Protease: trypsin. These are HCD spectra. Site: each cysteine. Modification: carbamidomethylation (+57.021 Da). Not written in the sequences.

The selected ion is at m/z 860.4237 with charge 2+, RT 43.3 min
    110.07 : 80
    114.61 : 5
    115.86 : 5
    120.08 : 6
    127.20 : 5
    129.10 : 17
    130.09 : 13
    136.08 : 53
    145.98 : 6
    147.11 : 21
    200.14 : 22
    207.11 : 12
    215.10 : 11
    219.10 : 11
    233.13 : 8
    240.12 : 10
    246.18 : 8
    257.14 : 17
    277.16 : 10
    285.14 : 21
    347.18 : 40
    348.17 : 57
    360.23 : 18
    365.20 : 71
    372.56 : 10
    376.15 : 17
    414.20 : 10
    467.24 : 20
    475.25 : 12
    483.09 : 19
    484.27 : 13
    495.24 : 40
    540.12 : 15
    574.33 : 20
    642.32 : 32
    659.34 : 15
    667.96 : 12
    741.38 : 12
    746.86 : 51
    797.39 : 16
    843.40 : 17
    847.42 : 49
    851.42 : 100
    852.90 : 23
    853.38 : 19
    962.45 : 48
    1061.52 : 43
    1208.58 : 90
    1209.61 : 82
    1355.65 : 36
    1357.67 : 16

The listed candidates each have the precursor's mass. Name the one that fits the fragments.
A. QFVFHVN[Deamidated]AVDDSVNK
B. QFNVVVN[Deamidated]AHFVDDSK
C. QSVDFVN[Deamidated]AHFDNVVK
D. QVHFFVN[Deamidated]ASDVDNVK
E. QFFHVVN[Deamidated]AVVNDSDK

Answer: D
b and y ions matched to peaks: 6 for A, 1 for B, 3 for C, 13 for D and 5 for E.

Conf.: confident, 99%
Peak identities:
mz,ion
147.11,y1+
246.18,y2+
360.23,y3+
475.25,y4+
574.33,y5+
847.42,y8+
962.45,y9+
1061.52,y10+
1208.58,y11+
1355.65,y12+
746.86,y13++
365.20,b3+
659.34,b5+
129.10,y1-H2O+
130.09,y1-NH3+
347.18,b3-H2O+
348.17,b3-NH3+
495.24,b4-NH3+
642.32,b5-NH3+
741.38,b6-NH3+
200.14,a2+
851.42,precursor-H2O++
215.10,internal VN[Deamidated]
257.14,internal HF-CO
285.14,internal HF
110.07,H immonium
120.08,F immonium